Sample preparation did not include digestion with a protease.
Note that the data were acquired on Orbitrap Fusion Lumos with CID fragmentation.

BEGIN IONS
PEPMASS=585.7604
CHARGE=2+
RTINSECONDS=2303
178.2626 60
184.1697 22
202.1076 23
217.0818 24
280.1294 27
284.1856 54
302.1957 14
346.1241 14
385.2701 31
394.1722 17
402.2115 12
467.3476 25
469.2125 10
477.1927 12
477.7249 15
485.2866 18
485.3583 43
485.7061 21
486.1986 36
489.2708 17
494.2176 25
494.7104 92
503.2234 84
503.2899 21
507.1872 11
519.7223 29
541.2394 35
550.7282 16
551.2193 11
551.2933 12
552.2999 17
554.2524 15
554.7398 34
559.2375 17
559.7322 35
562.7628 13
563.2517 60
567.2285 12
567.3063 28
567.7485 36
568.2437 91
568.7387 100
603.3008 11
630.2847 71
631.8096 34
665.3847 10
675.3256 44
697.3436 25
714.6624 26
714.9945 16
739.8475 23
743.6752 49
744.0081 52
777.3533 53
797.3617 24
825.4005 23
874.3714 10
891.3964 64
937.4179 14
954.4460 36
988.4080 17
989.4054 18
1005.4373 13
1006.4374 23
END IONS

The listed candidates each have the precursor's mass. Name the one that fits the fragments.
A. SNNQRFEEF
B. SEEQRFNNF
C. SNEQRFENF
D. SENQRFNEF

B fits best.

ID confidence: 0.99
Identified fragments:
| m/z | ion |
|---|---|
| 217.0818 | b2 |
| 280.1294 | y2 |
| 346.1241 | b3 |
| 394.1722 | y3 |
| 469.2125 | y7-NH3++ |
| 477.7249 | y7++ |
| 494.2176 | b8-H2O++ |
| 494.7104 | b8-NH3++ |
| 503.2234 | b8++ |
| 541.2394 | y4 |
| 630.2847 | b5 |
| 697.3436 | y5 |
| 777.3533 | b6 |
| 825.4005 | y6 |
| 874.3714 | b7-NH3 |
| 891.3964 | b7 |
| 937.4179 | y7-NH3 |
| 954.4460 | y7 |
| 988.4080 | b8-NH3 |
| 989.4054 | b8-NH3 isotope |
| 1005.4373 | b8 |